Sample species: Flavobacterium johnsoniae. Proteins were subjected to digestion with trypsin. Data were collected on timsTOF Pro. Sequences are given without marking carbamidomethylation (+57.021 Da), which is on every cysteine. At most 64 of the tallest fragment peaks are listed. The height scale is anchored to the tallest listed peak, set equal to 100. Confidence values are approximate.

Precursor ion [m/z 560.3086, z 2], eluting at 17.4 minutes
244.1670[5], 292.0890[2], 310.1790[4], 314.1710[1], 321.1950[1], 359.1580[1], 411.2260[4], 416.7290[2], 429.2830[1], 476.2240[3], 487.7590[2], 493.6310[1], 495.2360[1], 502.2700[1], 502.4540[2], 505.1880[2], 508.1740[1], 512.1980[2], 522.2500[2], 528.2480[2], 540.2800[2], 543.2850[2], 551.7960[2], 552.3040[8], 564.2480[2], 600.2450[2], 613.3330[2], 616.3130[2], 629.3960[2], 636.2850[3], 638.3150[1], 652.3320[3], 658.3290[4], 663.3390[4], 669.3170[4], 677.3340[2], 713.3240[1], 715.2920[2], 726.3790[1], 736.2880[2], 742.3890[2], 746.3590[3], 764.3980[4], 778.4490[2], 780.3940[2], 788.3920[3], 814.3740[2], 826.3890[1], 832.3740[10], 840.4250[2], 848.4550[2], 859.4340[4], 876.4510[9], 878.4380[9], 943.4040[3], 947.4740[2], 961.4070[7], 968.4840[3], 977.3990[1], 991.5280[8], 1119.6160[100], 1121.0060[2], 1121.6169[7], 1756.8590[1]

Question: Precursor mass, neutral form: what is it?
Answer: 1118.603 Da, i.e. (m/z − 1.00728) × 2.

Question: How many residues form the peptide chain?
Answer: 10 residues long.

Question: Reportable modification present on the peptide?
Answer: No, none.

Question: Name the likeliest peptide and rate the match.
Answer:
1) KLNTNSFAPK, 99%

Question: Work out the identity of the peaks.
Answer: 244.1670 y2, 487.7590 y9-NH3++, 551.7960 prec-NH3++, 663.3390 y6, 764.3980 y7, 788.3920 b7-NH3, 859.4340 b8-NH3, 876.4510 b8, 878.4380 y8, 991.5280 y9, 1119.6160 prec